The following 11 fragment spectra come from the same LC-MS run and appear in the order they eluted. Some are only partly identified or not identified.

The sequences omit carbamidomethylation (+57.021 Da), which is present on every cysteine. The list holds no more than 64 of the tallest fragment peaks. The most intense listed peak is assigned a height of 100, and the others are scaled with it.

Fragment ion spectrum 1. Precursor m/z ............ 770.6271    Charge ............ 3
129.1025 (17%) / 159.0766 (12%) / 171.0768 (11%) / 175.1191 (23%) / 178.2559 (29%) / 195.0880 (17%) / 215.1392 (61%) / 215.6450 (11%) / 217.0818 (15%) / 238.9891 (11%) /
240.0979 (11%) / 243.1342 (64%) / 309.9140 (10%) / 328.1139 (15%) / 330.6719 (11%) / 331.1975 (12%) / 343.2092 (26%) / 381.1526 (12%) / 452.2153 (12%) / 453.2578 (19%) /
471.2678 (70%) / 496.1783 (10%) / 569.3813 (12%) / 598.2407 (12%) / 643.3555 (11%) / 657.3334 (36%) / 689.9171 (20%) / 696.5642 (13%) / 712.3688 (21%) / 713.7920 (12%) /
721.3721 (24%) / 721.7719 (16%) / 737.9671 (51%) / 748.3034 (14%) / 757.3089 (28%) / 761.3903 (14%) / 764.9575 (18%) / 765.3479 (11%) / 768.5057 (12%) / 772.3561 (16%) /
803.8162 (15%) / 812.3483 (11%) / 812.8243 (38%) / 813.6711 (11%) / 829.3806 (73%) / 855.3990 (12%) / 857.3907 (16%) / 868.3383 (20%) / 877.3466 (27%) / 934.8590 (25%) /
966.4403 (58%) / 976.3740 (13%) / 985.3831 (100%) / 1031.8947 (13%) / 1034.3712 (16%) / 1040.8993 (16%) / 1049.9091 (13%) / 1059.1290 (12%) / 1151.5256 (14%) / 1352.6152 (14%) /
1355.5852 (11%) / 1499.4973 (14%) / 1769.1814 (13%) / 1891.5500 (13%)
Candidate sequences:
1. IETDEES[Phospho]CDNAHGDADQPAR	near certain
Fragment annotation: 175.1191 (y1), 195.0880 (internal HG), 215.1392 (a2), 217.0818 (internal TD), 243.1342 (b2), 343.2092 (y3), 381.1526 (internal AHGD), 453.2578 (y4-H2O), 471.2678 (y4), 657.3334 (y6), 689.9171 (y18+++), 713.7920 (y13++), 737.9671 (precursor-H3PO4+++), 748.3034 (y14-H3PO4++), 764.9575 (precursor-NH3+++), 772.3561 (y7), 812.3483 (y8-NH3), 812.8243 (y15-H3PO4++), 829.3806 (y8), 877.3466 (y16-H3PO4++), 934.8590 (y17-H3PO4++), 966.4403 (y9), 985.3831 (y18-H3PO4++), 1034.3712 (y18++), 1049.9091 (y19-H3PO4++), 1151.5256 (y11)

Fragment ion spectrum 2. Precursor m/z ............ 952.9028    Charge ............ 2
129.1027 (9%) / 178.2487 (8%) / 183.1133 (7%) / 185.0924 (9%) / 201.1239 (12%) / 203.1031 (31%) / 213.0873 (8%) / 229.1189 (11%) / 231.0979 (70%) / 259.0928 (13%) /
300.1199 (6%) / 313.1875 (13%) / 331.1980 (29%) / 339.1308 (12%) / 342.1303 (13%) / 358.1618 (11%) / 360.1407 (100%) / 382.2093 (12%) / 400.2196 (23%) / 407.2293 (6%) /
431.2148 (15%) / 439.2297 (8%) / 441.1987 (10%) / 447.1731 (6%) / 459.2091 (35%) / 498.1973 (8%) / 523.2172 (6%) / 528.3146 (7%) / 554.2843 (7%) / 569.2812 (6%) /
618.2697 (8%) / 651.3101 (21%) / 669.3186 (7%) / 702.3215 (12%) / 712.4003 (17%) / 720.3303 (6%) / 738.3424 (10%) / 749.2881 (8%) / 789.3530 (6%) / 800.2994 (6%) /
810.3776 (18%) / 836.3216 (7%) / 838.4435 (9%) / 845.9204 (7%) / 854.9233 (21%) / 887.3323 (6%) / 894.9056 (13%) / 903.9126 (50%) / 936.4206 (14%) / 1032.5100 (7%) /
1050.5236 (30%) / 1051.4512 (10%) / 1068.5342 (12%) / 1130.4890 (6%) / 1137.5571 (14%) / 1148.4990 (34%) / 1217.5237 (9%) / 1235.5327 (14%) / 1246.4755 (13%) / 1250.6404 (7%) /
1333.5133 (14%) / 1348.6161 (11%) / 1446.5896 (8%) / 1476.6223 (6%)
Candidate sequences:
1. TEEVLSPDGS[Phospho]PSKS[Phospho]PSK	near certain
Fragment annotation: 129.1027 (y1-H2O), 183.1133 (internal LS-H2O), 185.0924 (internal SP), 201.1239 (internal LS), 203.1031 (a2), 213.0873 (b2-H2O), 229.1189 (internal EV), 231.0979 (b2), 259.0928 (internal EE), 300.1199 (internal SPD), 313.1875 (y3-H2O), 331.1980 (y3), 342.1303 (b3-H2O), 358.1618 (internal EEV), 360.1407 (b3), 400.2196 (y4-H3PO4), 431.2148 (a4), 441.1987 (b4-H2O), 459.2091 (b4), 498.1973 (y4), 528.3146 (y5-H3PO4), 554.2843 (b5-H2O), 618.2697 (y12-H3PO4++), 712.4003 (y7-H3PO4), 810.3776 (y7), 903.9126 (precursor-H3PO4++), 936.4206 (y9-H3PO4), 1051.4512 (y10-H3PO4), 1148.4990 (y11-H3PO4), 1235.5327 (y12-H3PO4), 1246.4755 (y11), 1333.5133 (y12), 1348.6161 (y13-H3PO4), 1446.5896 (y13), 1476.6223 (b14-H3PO4)

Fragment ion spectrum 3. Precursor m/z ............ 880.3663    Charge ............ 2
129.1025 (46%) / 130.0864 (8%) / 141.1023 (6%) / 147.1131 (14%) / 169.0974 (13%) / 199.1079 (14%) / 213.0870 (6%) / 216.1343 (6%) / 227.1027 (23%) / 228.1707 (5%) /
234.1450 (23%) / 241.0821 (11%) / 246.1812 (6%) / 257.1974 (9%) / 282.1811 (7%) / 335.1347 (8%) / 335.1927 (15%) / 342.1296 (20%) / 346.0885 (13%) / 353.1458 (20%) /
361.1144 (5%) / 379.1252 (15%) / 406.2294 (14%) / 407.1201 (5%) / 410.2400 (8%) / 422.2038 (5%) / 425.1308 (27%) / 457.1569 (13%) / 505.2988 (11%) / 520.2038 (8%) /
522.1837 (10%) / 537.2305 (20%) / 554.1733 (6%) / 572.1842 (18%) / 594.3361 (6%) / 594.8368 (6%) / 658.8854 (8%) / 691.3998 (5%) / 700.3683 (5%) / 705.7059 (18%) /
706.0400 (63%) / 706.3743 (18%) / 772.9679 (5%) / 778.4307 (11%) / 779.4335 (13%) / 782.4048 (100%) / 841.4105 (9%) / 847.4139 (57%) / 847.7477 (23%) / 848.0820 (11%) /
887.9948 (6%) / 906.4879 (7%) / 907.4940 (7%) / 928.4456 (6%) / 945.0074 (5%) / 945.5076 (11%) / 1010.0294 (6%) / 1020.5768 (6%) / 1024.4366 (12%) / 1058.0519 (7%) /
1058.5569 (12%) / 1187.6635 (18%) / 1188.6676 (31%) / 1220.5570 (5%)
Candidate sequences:
1. DGSIS[Phospho]PVSSECSAVER	toss-up
Fragment annotation: 1024.4366 (y9), 1220.5570 (y11)

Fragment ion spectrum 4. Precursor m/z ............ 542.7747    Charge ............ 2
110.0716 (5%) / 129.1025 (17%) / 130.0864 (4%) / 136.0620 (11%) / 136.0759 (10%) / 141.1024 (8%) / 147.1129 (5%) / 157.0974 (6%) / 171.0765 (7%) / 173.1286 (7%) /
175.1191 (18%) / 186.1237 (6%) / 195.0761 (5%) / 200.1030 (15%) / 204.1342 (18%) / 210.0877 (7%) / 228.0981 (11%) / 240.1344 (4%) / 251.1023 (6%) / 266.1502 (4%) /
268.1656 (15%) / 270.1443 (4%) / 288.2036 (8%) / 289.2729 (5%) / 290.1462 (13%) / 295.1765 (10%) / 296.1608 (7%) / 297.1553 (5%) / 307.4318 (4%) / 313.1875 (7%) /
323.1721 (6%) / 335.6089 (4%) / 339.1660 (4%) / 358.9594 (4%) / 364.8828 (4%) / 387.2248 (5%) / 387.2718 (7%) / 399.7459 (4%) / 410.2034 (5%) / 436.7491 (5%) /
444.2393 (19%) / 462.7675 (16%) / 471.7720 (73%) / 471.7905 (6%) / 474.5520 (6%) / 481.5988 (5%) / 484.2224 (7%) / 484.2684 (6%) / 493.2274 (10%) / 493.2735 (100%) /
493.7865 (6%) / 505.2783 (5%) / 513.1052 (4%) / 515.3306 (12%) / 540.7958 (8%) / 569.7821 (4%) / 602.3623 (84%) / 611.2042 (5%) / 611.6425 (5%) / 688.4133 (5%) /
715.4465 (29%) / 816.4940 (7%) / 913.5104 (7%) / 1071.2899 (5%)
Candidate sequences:
1. TS[Phospho]TLSQVLR	toss-up
2. T[Phospho]STLSQVLR	toss-up
Too few site-determining ions to place the modification firmly.
Fragment annotation for the first candidate: 171.0765 (b2-H3PO4), 175.1191 (y1), 288.2036 (y2), 387.2718 (y3), 399.7459 (y7-H2O++), 493.7865 (precursor-H3PO4++), 515.3306 (y4), 602.3623 (y5), 715.4465 (y6), 816.4940 (y7)

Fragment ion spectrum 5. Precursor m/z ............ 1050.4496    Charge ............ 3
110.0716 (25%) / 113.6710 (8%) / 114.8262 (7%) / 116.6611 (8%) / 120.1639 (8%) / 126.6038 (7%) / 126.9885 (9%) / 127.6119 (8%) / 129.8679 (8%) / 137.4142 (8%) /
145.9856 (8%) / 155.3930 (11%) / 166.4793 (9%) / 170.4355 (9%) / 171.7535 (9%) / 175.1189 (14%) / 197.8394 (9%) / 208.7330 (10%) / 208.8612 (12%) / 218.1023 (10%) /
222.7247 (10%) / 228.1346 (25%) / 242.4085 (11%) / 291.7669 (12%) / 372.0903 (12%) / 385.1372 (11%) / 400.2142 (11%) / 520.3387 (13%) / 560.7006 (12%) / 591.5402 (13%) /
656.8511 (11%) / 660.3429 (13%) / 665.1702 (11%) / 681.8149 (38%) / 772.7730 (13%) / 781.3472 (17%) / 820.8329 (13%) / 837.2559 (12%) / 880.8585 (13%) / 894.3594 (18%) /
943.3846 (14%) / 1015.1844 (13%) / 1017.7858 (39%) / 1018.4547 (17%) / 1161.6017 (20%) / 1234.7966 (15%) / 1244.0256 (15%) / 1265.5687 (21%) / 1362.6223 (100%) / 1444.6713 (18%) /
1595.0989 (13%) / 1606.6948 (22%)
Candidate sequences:
1. LNLSHS[Phospho]ETNVCAHDEPPFNCSLNSGNR	toss-up
2. LNLSHSET[Phospho]NVCAHDEPPFNCSLNSGNR	long shot
3. LNLS[Phospho]HSETNVCAHDEPPFNCSLNSGNR	long shot
Too few site-determining ions to place the modification firmly.
Fragment annotation for the first candidate: 110.0716 (Imm-H), 175.1189 (y1), 228.1346 (b2), 660.3429 (y6), 681.8149 (y12++), 820.8329 (b14-H2O++), 894.3594 (b15++), 1017.7858 (precursor-H3PO4+++), 1244.0256 (y22-H3PO4++), 1265.5687 (y11), 1362.6223 (y12), 1606.6948 (y14)

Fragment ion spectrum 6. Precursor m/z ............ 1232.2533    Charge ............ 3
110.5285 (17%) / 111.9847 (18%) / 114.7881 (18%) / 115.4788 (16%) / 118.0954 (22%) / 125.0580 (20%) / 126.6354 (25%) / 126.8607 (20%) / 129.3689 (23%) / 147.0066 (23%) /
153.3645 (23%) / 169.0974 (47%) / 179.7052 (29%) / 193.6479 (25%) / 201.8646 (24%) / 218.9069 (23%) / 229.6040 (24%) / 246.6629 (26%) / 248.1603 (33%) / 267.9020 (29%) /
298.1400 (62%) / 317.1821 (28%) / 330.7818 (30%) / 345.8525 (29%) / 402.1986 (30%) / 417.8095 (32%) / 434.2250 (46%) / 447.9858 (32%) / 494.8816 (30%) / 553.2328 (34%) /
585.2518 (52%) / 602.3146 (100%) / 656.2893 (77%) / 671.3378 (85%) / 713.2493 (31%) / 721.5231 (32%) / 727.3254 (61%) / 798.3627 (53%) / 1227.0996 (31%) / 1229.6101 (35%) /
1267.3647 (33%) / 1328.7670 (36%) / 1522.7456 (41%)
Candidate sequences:
1. APEASEAAATQASPTTQLSETQVLATENKS[Phospho]PAADTK	very likely
Fragment annotation: 169.0974 (b2), 248.1603 (y2), 298.1400 (b3), 434.2250 (y4), 585.2518 (b6), 602.3146 (y6), 656.2893 (b7), 671.3378 (y7-H3PO4), 727.3254 (b8), 798.3627 (b9)

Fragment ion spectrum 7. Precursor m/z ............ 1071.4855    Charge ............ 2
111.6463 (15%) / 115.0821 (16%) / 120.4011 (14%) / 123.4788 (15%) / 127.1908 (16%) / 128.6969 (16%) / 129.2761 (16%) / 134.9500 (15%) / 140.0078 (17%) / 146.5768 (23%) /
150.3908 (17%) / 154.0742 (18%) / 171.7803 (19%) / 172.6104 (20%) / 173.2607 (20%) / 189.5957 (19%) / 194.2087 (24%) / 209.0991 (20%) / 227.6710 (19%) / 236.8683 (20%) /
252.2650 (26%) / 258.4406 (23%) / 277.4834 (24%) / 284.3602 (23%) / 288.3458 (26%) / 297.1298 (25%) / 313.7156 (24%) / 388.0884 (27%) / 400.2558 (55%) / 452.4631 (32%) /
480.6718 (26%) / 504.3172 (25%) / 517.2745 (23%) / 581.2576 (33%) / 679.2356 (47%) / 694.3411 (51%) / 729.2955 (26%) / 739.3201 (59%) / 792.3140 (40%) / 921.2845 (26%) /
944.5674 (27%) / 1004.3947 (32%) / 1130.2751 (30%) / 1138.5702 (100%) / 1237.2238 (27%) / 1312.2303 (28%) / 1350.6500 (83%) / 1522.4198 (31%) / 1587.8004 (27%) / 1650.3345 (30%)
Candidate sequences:
1. LPS[Phospho]DGELPDPGPCAQQPVGK	toss-up
Fragment annotation: 400.2558 (y4), 581.2576 (b6-H3PO4), 679.2356 (b6), 694.3411 (b7-H3PO4), 792.3140 (b7), 1004.3947 (b9), 1138.5702 (y11), 1350.6500 (y13)

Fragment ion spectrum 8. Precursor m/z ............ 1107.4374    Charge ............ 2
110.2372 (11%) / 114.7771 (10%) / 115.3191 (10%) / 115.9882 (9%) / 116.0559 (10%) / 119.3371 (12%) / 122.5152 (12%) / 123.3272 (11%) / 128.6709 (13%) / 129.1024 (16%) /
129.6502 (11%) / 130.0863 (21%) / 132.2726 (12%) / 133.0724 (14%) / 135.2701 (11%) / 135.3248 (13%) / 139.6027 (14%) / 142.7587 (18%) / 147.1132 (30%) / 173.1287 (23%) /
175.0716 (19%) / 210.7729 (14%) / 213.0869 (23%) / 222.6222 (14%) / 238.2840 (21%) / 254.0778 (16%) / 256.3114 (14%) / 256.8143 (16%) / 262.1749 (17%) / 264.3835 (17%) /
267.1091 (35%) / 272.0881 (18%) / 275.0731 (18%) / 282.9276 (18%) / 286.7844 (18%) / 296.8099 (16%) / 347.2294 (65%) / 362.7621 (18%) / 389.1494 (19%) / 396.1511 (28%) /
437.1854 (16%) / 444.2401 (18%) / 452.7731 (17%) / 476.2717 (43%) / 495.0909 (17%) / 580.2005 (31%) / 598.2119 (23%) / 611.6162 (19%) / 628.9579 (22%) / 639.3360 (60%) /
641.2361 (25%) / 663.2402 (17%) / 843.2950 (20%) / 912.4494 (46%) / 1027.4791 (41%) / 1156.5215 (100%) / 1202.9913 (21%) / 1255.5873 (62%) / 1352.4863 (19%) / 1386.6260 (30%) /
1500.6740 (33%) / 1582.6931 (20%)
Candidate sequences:
1. DSS[Phospho]SQENMVEDCLYETVK	long shot
2. DSSS[Phospho]QENMVEDCLYETVK	long shot
3. DS[Phospho]SSQENMVEDCLYETVK	long shot
Too few site-determining ions to place the modification firmly.
Fragment annotation for the first candidate: 129.1024 (y1-H2O), 130.0863 (y1-NH3), 147.1132 (y1), 175.0716 (a2), 272.0881 (b3-H3PO4), 347.2294 (y3), 389.1494 (internal DCL), 437.1854 (internal CLY), 476.2717 (y4), 639.3360 (y5), 912.4494 (y7), 1027.4791 (y8), 1156.5215 (y9), 1255.5873 (y10), 1386.6260 (y11), 1500.6740 (y12)

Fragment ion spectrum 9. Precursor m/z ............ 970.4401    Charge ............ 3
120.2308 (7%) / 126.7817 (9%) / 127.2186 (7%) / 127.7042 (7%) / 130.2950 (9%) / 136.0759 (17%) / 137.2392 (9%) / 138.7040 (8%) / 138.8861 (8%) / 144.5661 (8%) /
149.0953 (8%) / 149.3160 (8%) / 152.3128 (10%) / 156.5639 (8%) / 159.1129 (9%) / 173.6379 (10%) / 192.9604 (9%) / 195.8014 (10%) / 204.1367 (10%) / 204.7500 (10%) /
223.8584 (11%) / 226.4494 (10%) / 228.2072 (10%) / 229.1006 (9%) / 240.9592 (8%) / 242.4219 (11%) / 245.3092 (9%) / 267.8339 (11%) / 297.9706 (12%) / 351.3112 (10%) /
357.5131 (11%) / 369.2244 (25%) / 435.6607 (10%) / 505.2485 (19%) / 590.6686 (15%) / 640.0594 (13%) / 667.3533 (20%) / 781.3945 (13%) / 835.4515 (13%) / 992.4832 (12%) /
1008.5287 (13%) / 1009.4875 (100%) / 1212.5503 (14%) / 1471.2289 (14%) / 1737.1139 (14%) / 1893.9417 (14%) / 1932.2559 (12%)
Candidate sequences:
1. S[Phospho]VLTAGGVSGEELDENYVPMNPNSPPR	long shot
2. SVLT[Phospho]AGGVSGEELDENYVPMNPNSPPR	long shot
3. SVLTAGGVSGEELDENY[Phospho]VPMNPNSPPR	long shot
4. SVLTAGGVS[Phospho]GEELDENYVPMNPNSPPR	long shot
Too few site-determining ions to place the modification firmly.
Fragment annotation for the first candidate: 136.0759 (Imm-Y), 369.2244 (y3), 505.2485 (y9++), 667.3533 (y6), 781.3945 (y7), 1009.4875 (y9)

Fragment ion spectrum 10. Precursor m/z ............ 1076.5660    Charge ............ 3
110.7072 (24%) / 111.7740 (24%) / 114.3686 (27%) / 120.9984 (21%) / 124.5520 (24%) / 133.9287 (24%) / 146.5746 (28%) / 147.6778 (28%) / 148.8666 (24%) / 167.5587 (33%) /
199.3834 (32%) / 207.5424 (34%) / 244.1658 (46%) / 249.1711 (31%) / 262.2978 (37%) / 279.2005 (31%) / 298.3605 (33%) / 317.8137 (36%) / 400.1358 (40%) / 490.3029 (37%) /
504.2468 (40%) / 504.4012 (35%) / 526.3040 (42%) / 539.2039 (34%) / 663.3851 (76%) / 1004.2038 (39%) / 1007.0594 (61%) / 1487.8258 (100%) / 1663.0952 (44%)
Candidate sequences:
1. TPSPSS[Phospho]PPLLSAPPALFPTEEVLRPPPQPK	long shot
2. TPS[Phospho]PSSPPLLSAPPALFPTEEVLRPPPQPK	long shot
3. T[Phospho]PSPSSPPLLSAPPALFPTEEVLRPPPQPK	long shot
4. TPSPSSPPLLS[Phospho]APPALFPTEEVLRPPPQPK	long shot
Too few site-determining ions to place the modification firmly.
Fragment annotation for the first candidate: 244.1658 (y2), 526.3040 (internal PPALF), 663.3851 (y6), 1007.0594 (y18++), 1487.8258 (y13)

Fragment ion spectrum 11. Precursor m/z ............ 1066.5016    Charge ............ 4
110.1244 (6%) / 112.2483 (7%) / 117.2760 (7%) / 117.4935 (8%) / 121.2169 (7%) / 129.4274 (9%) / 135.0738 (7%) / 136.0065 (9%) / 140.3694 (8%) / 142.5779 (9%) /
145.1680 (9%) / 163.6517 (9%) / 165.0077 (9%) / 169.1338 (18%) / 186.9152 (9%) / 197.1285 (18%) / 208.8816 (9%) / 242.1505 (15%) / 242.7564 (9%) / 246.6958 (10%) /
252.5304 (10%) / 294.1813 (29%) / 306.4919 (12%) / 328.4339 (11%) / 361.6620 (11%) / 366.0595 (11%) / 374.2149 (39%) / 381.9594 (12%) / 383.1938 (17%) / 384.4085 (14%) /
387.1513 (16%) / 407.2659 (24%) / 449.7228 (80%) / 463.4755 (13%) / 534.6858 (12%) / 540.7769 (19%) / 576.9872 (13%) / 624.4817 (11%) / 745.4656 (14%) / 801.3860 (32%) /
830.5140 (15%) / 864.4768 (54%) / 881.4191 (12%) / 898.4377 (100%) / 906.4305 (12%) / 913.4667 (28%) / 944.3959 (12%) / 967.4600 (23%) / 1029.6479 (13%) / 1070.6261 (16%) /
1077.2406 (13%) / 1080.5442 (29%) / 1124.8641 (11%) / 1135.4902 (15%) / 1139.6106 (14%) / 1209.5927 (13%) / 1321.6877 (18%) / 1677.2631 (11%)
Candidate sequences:
1. EASS[Phospho]PPTHIQLQEEMEPVEGPAPPVLIQLS[Phospho]PPNTDAGAR	toss-up
2. EAS[Phospho]SPPTHIQLQEEMEPVEGPAPPVLIQLS[Phospho]PPNTDAGAR	long shot
Too few site-determining ions to place the modification firmly.
Fragment annotation for the first candidate: 169.1338 (internal PV-CO), 197.1285 (internal PV), 242.1505 (internal IQ), 294.1813 (internal PPV), 374.2149 (y4), 383.1938 (internal PVEG), 387.1513 (internal QEE), 407.2659 (internal PPVL), 449.7228 (y9++), 540.7769 (y11-H3PO4++), 801.3860 (y8), 864.4768 (y17-H3PO4++), 881.4191 (y9-NH3), 898.4377 (y9), 913.4667 (y17++), 944.3959 (b16++), 967.4600 (y10-H3PO4), 1080.5442 (y11-H3PO4), 1135.4902 (b20++), 1139.6106 (y23-H3PO4++), 1321.6877 (y13-H3PO4)

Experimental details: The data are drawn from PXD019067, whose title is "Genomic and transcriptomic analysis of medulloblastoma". The sample derives from Mus musculus. The sample: material: cerebellar neural progenitor cells (primary culture); extract: phosphopeptides. Cleaved with trypsin. Acquisition instrument: LTQ Orbitrap Elite.